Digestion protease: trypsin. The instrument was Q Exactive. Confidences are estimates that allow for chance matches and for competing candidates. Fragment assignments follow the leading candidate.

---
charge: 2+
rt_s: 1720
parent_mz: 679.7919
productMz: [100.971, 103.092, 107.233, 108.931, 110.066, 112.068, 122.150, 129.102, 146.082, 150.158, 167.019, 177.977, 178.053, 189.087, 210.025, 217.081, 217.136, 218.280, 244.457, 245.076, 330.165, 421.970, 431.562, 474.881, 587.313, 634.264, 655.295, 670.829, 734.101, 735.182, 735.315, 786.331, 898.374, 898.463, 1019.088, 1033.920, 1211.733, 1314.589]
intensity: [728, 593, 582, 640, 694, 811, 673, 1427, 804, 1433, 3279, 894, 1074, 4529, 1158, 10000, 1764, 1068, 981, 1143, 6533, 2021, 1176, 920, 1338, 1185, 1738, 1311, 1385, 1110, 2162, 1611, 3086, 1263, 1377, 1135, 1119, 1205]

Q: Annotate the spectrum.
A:
ion	m/z
b2	217.081
b3	330.165
a2	189.087
y7	898.374
y6	735.315
y5	634.264
y2-NH3	245.076

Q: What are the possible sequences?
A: SEIMYTDEKQD - confident

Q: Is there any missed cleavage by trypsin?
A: 1: after K9.